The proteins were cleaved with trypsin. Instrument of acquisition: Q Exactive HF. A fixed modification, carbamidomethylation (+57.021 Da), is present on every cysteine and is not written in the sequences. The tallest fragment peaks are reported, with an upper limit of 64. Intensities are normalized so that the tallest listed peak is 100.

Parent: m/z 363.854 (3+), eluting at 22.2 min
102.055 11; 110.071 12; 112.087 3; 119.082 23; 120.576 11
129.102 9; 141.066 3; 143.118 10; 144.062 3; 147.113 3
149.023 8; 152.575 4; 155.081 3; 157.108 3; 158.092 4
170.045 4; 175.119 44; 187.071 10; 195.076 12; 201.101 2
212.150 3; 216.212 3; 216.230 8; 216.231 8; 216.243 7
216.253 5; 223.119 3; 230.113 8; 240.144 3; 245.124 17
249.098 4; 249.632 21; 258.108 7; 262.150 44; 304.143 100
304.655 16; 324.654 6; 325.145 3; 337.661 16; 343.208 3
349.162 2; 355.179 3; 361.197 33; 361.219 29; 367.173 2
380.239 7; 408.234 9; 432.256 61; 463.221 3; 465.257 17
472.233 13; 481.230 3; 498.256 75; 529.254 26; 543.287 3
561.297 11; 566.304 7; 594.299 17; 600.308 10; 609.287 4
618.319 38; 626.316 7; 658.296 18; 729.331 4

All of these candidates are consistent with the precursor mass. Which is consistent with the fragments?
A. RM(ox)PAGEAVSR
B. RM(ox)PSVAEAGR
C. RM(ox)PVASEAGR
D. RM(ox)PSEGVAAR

It's A: RM(ox)PAGEAVSR. b and y ions matched to peaks: 13 for A, 4 for B, 4 for C and 4 for D.

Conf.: 0.99
Explained peaks:
* 175.119 = y1
* 262.150 = y2
* 361.219 = y3
* 432.256 = y4
* 561.297 = y5
* 618.319 = y6
* 304.143 = b2
* 152.575 = b2^2
* 201.101 = b3^2
* 472.233 = b4
* 529.254 = b5
* 658.296 = b6
* 729.331 = b7
* 157.108 = y1-H2O
* 158.092 = y1-NH3
* 245.124 = y2-NH3
* 343.208 = y3-H2O
* 543.287 = y5-H2O
* 600.308 = y6-H2O
* 240.144 = b2-CH4SO
* 144.062 = b2-NH3^2
* 408.234 = b4-CH4SO
* 465.257 = b5-CH4SO
* 594.299 = b6-CH4SO
* 187.071 = internal-GE
* 258.108 = internal-AGE
* 102.055 = imm E
* 112.087 = imm R-NH3